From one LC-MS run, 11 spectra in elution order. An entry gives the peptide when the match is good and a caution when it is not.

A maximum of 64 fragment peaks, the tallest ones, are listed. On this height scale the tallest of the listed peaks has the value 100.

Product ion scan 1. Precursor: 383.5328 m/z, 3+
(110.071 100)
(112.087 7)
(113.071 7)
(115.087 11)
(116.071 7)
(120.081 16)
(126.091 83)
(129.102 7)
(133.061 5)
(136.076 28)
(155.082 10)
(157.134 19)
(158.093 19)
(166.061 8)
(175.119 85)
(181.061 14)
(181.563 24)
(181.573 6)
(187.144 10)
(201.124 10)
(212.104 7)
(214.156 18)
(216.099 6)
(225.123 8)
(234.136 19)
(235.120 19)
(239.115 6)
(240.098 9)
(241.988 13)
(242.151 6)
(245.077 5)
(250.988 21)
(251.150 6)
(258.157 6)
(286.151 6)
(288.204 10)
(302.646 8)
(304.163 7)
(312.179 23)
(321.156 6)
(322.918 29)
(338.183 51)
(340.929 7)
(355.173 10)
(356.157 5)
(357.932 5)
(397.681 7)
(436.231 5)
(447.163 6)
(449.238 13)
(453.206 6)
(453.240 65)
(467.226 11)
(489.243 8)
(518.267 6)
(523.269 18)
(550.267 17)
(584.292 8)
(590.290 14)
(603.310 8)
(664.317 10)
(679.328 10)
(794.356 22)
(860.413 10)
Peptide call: K(+42.01)ALDETHHR
How sure: 0.98
What each peak is: 110.071 (imm(H)), 112.087 (imm(R-NH3)), 126.091 (imm(K(ac)-NH3)), 158.093 (y1-NH3+), 175.119 (y1+), 214.156 (a2+), 225.123 (y3++), 242.151 (b2+), 312.179 (y2+), 397.681 (y6++), 449.238 (y3+), 453.240 (b4-NH3+), 679.328 (y5+), 794.356 (y6+)

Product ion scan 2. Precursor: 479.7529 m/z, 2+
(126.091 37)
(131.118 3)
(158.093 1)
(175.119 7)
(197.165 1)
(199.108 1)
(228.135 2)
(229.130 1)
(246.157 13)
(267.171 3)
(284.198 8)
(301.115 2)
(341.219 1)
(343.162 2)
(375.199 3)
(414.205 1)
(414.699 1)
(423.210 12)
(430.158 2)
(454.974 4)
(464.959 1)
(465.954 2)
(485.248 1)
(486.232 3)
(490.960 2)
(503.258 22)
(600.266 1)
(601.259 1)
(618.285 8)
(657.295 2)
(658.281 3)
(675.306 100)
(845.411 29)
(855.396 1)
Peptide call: LK(+42.01)GDQEAR
How sure: 0.99
What each peak is: 126.091 (imm(K(ac)-NH3)), 158.093 (y1-NH3+), 175.119 (y1+), 228.135 (int(K(+42.01)G)), 229.130 (y2-NH3+), 246.157 (y2+), 267.171 (b2-NH3+), 284.198 (b2+), 301.115 (int(GDQ)), 341.219 (b3+), 343.162 (int(K(+42.01)GD)), 375.199 (y3+), 414.205 (y7-H2O++), 414.699 (y7-NH3++), 423.210 (y7++), 430.158 (int(GDQE)), 485.248 (y4-H2O+), 486.232 (y4-NH3+), 503.258 (y4+), 601.259 (y5-NH3+), 618.285 (y5+), 657.295 (y6-H2O+), 658.281 (y6-NH3+), 675.306 (y6+), 845.411 (y7+)

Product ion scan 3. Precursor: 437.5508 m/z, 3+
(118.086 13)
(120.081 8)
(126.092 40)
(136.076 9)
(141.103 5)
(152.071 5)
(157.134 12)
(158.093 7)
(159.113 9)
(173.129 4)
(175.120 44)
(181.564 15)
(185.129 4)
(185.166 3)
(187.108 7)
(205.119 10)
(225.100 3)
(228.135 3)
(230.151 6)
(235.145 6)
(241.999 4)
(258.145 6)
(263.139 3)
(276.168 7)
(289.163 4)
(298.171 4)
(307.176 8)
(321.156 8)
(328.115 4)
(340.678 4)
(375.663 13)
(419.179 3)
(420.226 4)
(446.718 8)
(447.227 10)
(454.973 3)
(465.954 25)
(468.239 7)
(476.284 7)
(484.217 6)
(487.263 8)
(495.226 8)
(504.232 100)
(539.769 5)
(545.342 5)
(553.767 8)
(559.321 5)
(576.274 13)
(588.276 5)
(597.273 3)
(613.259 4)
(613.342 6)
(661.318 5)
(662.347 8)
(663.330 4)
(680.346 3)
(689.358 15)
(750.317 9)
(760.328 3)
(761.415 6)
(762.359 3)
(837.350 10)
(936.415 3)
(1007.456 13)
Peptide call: K(+42.01)SHERPDDVSV
How sure: 0.95
What each peak is: 118.086 (y1+), 126.092 (imm(K(ac)-NH3)), 187.108 (y2-H2O+), 205.119 (y2+), 230.151 (a2+), 258.145 (b2+), 328.115 (int(PDD)), 340.678 (b5++), 446.718 (b7++), 484.217 (int(RPDD)), 495.226 (b8-H2O++), 504.232 (b8++), 553.767 (b9++), 588.276 (b10-H2O++), 680.346 (b5+), 1007.456 (b8+)

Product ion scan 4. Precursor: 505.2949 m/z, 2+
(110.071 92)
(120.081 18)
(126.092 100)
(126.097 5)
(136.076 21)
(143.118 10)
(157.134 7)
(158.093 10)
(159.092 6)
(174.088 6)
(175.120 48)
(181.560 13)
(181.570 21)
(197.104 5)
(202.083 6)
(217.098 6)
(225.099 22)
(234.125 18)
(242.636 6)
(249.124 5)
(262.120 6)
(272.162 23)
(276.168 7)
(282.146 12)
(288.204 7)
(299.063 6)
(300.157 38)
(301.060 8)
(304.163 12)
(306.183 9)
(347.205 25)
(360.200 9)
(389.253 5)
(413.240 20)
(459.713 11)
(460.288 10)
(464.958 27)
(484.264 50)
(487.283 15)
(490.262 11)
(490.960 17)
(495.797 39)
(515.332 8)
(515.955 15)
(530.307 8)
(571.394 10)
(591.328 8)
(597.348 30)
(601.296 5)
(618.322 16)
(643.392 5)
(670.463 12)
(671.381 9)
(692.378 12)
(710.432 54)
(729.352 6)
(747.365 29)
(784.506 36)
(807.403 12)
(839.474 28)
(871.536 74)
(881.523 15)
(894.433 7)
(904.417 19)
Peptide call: K(+42.01)ELLHATR
How sure: 0.99
What each peak is: 110.071 (imm(H)), 126.092 (imm(K(ac)-NH3)), 143.118 (a1+), 158.093 (y1-NH3+), 175.120 (y1+), 234.125 (y4-NH3++), 242.636 (y4++), 272.162 (a2+), 276.168 (y2+), 282.146 (b2-H2O+), 300.157 (b2+), 347.205 (y3+), 413.240 (b3+), 484.264 (y4+), 597.348 (y5+), 710.432 (y6+), 839.474 (y7+)
Probably mixed in: NSDTMATIR (2+, m/z 504.74): 202.083 (b2+), 288.204 (y2+), 389.253 (y3+), 460.288 (y4+), 591.328 (y5+), 692.378 (y6+), 807.403 (y7+), 894.433 (y8+)

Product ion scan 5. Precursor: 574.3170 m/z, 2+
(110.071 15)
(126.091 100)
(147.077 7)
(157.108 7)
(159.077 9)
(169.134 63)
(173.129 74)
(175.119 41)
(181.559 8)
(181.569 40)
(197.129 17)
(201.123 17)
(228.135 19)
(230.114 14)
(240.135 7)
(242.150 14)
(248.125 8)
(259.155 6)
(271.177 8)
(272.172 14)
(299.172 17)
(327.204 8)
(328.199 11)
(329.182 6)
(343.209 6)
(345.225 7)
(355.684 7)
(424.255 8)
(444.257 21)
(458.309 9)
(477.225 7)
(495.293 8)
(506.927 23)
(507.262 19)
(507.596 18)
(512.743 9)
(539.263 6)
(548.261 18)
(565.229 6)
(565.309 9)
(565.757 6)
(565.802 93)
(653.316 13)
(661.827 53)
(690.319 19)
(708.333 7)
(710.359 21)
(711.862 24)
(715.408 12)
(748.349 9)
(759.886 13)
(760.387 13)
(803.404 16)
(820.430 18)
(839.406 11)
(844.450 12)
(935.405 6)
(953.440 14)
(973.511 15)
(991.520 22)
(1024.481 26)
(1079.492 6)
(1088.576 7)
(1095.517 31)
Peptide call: RFEQELK(+42.01)R
How sure: 0.99
What each peak is: 126.091 (imm(K(ac)-NH3)), 157.108 (y1-H2O+), 175.119 (y1+), 328.199 (y2-NH3+), 345.225 (y2+), 458.309 (y3+), 565.309 (parent-H2O++), 565.802 (parent-NH3++), 690.319 (b5+), 715.408 (y5+), 803.404 (b6+), 844.450 (y6+), 973.511 (b7+), 991.520 (y7+)

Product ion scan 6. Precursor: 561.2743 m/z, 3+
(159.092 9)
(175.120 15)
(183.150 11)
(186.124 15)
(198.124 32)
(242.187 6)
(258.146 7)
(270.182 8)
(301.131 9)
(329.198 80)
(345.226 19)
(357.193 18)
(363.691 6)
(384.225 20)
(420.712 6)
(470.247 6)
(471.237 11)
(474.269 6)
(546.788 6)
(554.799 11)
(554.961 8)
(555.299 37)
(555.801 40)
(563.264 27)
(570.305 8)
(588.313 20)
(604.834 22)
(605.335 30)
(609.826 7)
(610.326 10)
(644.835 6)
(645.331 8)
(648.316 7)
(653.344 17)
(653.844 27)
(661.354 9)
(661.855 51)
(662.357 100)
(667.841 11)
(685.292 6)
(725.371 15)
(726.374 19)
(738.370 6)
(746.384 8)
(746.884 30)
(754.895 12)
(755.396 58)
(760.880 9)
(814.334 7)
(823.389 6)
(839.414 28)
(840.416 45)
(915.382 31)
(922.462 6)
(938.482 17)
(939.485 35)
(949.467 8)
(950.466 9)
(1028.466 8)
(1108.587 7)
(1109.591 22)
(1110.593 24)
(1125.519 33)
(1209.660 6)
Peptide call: ADLSK(+42.01)PITEEEHDR
How sure: 0.90
What each peak is: 175.120 (y1+), 563.264 (y9++), 648.316 (y10++), 685.292 (y5+), 814.334 (y6+), 915.382 (y7+), 1028.466 (y8+), 1125.519 (y9+)

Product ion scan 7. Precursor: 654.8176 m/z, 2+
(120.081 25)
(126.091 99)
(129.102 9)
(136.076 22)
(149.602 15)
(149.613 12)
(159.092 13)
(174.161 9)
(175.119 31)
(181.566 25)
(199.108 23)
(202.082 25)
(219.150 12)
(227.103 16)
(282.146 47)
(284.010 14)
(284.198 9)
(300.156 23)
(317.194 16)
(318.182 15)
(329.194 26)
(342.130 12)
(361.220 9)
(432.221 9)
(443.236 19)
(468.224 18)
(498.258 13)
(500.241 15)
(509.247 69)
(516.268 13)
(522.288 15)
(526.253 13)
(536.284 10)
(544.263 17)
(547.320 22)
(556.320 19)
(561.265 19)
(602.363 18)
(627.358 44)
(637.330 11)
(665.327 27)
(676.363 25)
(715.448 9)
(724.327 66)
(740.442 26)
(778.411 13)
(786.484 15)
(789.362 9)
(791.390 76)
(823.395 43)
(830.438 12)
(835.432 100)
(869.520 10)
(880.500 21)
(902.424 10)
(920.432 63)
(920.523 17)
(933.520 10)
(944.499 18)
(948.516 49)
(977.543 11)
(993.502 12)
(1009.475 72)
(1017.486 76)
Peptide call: EK(+42.01)WVYEDAAR
How sure: 0.99
What each peak is: 126.091 (imm(K(ac)-NH3)), 136.076 (imm(Y)), 159.092 (imm(W)), 175.119 (y1+), 282.146 (b2-H2O+), 300.156 (b2+), 317.194 (y3+), 432.221 (y4+), 468.224 (b3-H2O+), 561.265 (y5+), 724.327 (y6+), 823.395 (y7+), 1009.475 (y8+)

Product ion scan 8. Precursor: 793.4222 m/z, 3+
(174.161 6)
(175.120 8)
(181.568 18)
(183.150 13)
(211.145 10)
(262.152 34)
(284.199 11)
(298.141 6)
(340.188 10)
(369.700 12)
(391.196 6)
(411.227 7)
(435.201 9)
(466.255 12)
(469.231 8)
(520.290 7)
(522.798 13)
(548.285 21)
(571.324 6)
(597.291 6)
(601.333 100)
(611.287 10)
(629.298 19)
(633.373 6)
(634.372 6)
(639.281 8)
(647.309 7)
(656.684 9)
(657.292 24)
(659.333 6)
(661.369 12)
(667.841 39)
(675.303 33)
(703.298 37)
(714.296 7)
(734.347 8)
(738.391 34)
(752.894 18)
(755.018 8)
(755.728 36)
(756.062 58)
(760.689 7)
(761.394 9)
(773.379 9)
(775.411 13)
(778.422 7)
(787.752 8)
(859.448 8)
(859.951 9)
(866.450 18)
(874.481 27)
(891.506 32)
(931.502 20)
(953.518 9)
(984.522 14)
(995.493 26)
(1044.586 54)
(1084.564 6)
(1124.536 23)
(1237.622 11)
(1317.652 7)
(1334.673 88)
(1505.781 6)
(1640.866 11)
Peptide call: IPAEHLNVK(+42.01)PLEEQHPLESR
How sure: 0.99
What each peak is: 175.120 (y1+), 183.150 (a2+), 211.145 (b2+), 262.152 (y2+), 298.141 (int(PAE)), 340.188 (int(PLE)), 369.700 (y6++), 391.196 (y3+), 411.227 (b4+), 435.201 (int(PAEH)), 469.231 (int(PLEE)), 520.290 (a5+), 522.798 (b9++), 548.285 (b5+), 571.324 (b10++), 597.291 (int(PLEEQ)), 601.333 (y5+), 633.373 (a6+), 659.333 (y11-NH3++), 661.369 (b6+), 667.841 (y11++), 734.347 (int(PLEEQH)), 738.391 (y6+), 752.894 (y12++), 755.728 (y19+++), 756.062 (y19+++ isotope), 775.411 (b7+), 787.752 (parent-NH3+++), 859.448 (y14++), 859.951 (y14++ isotope), 866.450 (y7+), 874.481 (b8+), 984.522 (y16++), 995.493 (y8+), 1044.586 (b9+), 1084.564 (y18++), 1124.536 (y9+), 1237.622 (y10+), 1317.652 (y11-NH3+), 1334.673 (y11+), 1640.866 (b14+)

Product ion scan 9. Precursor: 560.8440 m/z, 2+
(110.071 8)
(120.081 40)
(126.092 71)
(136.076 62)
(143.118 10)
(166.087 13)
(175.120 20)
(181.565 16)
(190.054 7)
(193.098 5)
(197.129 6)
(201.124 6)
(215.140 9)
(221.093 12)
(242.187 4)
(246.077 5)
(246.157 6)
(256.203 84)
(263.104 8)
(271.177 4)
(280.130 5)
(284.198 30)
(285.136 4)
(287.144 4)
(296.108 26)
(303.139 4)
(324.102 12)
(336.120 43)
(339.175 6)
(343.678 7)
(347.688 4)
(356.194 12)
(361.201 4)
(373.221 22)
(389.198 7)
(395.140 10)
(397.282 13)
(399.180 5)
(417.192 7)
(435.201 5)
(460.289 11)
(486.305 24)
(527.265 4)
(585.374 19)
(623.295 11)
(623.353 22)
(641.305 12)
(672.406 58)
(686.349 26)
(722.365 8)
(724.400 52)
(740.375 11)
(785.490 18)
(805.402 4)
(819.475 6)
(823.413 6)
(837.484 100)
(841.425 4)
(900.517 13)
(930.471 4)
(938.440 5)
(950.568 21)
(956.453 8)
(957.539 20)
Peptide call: K(+42.01)LLTYATLR
How sure: 0.99
What each peak is: 126.092 (imm(K(ac)-NH3)), 136.076 (imm(Y)), 143.118 (a1+), 175.120 (y1+), 256.203 (a2+), 271.177 (y2-NH3+), 284.198 (b2+), 397.282 (b3+), 460.289 (y4+), 623.353 (y5+), 724.400 (y6+), 819.475 (y7-H2O+), 837.484 (y7+), 950.568 (y8+)
Probably mixed in: EIFHNVTNF (2+, m/z 560.78): 166.087 (y1+), 280.130 (y2+), 527.265 (b4+), 641.305 (b5+), 740.375 (b6+), 841.425 (b7+)

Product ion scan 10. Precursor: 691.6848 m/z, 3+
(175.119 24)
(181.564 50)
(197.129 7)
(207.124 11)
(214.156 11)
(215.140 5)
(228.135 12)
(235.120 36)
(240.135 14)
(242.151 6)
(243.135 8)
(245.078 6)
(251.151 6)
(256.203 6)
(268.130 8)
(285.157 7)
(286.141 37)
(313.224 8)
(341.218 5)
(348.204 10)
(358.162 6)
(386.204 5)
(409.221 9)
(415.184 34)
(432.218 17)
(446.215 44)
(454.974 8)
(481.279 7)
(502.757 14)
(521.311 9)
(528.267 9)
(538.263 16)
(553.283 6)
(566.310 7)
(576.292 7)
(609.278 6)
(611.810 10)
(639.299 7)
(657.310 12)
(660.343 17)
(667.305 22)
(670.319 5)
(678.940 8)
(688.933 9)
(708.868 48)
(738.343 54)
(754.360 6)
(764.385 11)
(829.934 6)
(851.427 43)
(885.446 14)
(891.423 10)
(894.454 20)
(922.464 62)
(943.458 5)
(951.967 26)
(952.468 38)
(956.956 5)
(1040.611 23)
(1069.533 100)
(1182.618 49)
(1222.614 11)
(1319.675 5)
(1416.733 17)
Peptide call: K(+42.01)DELEPHLFAIAEEAYR
How sure: 0.70
Alternatives: (+42.01)-KDELEPHLFAIAEEAYR (confidence 0.30)
What each peak is (top candidate): 175.119 (y1+), 207.124 (int(PH-CO)), 215.140 (int(EL-CO)), 235.120 (int(PH)), 243.135 (int(EL)), 245.078 (int(DE)), 251.151 (int(HL)), 268.130 (b2-H2O+), 286.141 (b2+), 348.204 (int(PHL)), 358.162 (int(DEL)), 409.221 (y3+), 415.184 (b3+), 446.215 (b7++), 502.757 (b8++), 528.267 (b4+), 538.263 (y4+), 566.310 (int(PHLFA)), 576.292 (b9++), 611.810 (b10++), 639.299 (b5-H2O+), 657.310 (b5+), 660.343 (y11++), 667.305 (y5+), 708.868 (y12++), 738.343 (y6+), 754.360 (b6+), 764.385 (y13-H2O++), 829.934 (y14++), 851.427 (y7+), 885.446 (y15-H2O++), 891.423 (b7+), 894.454 (y15++), 922.464 (y8+), 943.458 (y16-NH3++), 951.967 (y16++), 952.468 (y16++ isotope), 1069.533 (y9+), 1182.618 (y10+), 1222.614 (b10+), 1319.675 (y11+), 1416.733 (y12+)

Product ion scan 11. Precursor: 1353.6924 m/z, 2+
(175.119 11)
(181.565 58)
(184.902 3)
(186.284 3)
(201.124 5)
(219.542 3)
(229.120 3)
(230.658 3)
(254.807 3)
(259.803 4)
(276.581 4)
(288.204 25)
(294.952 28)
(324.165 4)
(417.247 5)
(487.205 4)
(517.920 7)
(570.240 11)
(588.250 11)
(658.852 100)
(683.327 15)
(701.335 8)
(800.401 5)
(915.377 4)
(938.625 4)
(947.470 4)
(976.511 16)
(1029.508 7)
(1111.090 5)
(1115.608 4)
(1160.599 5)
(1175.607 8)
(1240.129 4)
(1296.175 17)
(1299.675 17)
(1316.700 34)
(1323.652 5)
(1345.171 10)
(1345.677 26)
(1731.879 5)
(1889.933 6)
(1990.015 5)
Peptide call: DIEETIVFLQSDPSRPAYVEEIR
How sure: 0.99
What each peak is: 175.119 (y1+), 201.124 (a2+), 229.120 (b2+), 288.204 (y2+), 417.247 (y3+), 487.205 (b4+), 570.240 (b5-H2O+), 588.250 (b5+), 658.852 (y11++), 683.327 (b6-H2O+), 701.335 (b6+), 800.401 (b7+), 947.470 (b8+), 976.511 (y8+), 1296.175 (y22++), 1299.675 (y11-NH3+), 1316.700 (y11+), 1345.171 (parent-NH3++), 1345.677 (parent-NH3++ isotope), 1889.933 (y16-NH3+)

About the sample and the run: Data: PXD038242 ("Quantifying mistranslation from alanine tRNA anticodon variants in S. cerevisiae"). Sample: Saccharomyces cerevisiae. Sample details: material: cells; medium: medium lacking leucine and uracil. Protein digestion was performed with trypsin. Instrument: Orbitrap Eclipse; fragmentation: HCD.